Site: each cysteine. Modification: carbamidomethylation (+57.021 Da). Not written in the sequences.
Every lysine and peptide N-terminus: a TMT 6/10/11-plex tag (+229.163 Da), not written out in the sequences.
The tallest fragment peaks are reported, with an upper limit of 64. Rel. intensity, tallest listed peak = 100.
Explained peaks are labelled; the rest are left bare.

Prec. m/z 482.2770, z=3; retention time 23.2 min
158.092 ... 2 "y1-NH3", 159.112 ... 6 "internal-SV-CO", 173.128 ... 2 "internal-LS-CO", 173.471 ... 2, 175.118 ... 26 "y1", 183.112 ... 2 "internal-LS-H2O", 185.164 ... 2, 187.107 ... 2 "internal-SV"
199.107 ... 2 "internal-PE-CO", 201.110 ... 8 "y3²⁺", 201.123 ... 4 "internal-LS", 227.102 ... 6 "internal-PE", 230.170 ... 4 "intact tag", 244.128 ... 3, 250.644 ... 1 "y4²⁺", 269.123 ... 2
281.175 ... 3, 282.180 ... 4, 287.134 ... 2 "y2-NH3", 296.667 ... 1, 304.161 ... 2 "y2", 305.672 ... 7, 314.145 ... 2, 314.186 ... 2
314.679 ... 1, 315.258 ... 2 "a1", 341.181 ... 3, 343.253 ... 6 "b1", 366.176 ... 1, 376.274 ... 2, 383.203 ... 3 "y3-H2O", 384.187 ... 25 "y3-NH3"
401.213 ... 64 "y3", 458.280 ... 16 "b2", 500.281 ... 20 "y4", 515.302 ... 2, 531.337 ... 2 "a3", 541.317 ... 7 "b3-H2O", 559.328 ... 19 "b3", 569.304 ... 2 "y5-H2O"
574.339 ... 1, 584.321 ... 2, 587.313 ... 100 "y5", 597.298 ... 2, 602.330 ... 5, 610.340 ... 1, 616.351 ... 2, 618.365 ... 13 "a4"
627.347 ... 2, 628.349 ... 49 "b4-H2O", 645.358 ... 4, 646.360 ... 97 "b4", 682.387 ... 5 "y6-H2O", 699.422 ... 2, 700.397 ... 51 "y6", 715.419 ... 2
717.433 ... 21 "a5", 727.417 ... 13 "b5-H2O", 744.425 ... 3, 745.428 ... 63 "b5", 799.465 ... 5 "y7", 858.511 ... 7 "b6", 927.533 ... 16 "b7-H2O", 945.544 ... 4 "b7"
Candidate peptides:
- LDTSVLSVPER - 99%
Mods: only the fixed ones; Elemental formula: C60[13C]4H110N15[15N]O21; Monoisotopic mass: 1443.8136 Da; Share of listed intensity explained: 91%; Bonds covered: 10 of 10; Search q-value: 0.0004; Protein: Valine--tRNA ligase, mitochondrial (CTHT_0011860, G0S102); Species: Chaetomium thermophilum

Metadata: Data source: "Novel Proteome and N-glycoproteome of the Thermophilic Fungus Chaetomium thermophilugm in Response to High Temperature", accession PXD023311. Source organism: Thermochaetoides thermophila. The sample: strain: CGMCC 3.17990; material: mycelium; medium: CCM medium; time: 3 days growth; temperature: 30, 50 and 55 °C mixed in one TMT set; fraction: 2. Cleavage enzyme: trypsin. Instrument = Q Exactive Plus; fragmentation = HCD.